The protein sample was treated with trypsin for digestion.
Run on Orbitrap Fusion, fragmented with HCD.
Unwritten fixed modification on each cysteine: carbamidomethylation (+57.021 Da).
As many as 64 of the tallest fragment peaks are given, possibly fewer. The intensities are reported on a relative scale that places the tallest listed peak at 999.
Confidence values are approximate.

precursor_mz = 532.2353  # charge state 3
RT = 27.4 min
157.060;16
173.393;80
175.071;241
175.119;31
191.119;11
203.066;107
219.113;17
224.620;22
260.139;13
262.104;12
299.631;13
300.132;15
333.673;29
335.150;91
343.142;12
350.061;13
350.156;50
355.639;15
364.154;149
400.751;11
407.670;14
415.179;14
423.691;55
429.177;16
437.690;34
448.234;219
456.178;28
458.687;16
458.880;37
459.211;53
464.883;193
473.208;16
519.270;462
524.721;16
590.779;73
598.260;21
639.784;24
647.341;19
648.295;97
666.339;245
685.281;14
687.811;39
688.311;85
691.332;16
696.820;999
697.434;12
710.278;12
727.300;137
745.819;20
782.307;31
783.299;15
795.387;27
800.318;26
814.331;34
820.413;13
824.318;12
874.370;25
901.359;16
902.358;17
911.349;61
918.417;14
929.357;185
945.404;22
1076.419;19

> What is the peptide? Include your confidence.
DSPDRDNEFALCR 99%

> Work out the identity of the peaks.
a2 = 175.071, y1 = 175.119, int. FA-CO = 191.119, b2 = 203.066, int. FA = 219.113, y3++ = 224.620, y4++ = 260.139, y5++ = 333.673, y2 = 335.150, y3 = 448.234, b8-H2O++ = 456.178, y11+++ = 464.883, y4 = 519.270, y9++ = 590.779, int. PDRDN = 598.260, y10-NH3++ = 639.784, y10++ = 648.295, y5 = 666.339, y11-H2O++ = 687.811, y11-NH3++ = 688.311, y11++ = 696.820, int. PDRDNE = 727.300, b7-H2O = 782.307, y6 = 795.387, b7 = 800.318, a8 = 901.359, a8 isotope = 902.358, b8-H2O = 911.349, b8 = 929.357, b9 = 1076.419